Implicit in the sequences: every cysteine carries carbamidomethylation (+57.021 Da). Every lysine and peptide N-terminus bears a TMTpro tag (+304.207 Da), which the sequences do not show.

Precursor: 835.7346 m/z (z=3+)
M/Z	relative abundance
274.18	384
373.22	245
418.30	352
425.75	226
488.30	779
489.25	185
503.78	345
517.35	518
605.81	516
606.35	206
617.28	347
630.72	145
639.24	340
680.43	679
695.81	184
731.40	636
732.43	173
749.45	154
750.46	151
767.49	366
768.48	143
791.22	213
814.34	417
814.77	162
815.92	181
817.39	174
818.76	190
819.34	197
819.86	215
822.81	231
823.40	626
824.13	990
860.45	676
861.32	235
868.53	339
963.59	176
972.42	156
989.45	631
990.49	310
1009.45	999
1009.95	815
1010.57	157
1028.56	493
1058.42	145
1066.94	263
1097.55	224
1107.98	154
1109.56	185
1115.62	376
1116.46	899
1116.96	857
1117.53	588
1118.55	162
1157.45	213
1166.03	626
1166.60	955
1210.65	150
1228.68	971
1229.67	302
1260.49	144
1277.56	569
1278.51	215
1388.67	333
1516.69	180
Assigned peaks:
m/z 274.18: y2
m/z 373.22: y3
m/z 488.30: y4
m/z 617.28: y5
m/z 731.40: y6
m/z 860.45: y7
m/z 989.45: y8
m/z 1277.56: y10
m/z 639.24: y10++
m/z 695.81: y11++
m/z 819.34: y13++
m/z 418.30: b1
m/z 517.35: b2
m/z 680.43: b3
m/z 767.49: b4
m/z 868.53: b5
m/z 1028.56: b6
m/z 1115.62: b7
m/z 1228.68: b8
m/z 1388.67: b9
m/z 1516.69: b10
m/z 823.40: b11++
m/z 1009.45: b14++
m/z 1066.94: b15++
m/z 1116.46: b16++
m/z 1166.03: b17++
m/z 972.42: y8-NH3
m/z 1260.49: y10-NH3
m/z 749.45: b4-H2O
m/z 1097.55: b7-H2O
m/z 1210.65: b8-H2O
m/z 1107.98: b16-H2O++ or b16-NH3++
m/z 489.25: y4 M+1
m/z 732.43: y6 M+1
m/z 768.48: b4 M+1
m/z 861.32: y7 M+1
m/z 990.49: y8 M+1
m/z 1229.67: b8 M+1
m/z 1278.51: y10 M+1
Suggested sequence: LVYSTCSLCQEENEDVVR [99%]
Monoisotopic mass: 2504.1848 Da; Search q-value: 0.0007; Source protein: 28S rRNA (cytosine-C(5))-methyltransferase (NSUN5, Q96P11); Protein positions: 354-371; Taxon: Homo sapiens; Measured neutral mass: 2504.182 Da; Stretches of unproven order: none

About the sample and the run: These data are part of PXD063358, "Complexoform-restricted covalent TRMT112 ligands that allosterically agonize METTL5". This sample is of Homo sapiens origin. Sample details: strain: Ramos; material: cells; extract: streptavidin enrichment of probe-labelled proteins (protein-directed ABPP); method: TMT multiplex, MS3, Orbitrap; multiplexed conditions: DMSO or competitors FWG-1A, FWG-1B, FWG-2A, FWG-2B (50 µM, 3 h) followed by alkyne probes FWG-3A, FWG-3B, FWG-4A, FWG-4B (10 µM, 1 h); fraction: 06. Peptides were produced with trypsin as the protease. Precursor fragmentation: CID. MS2 resolution: low (0.5 m/z tolerance).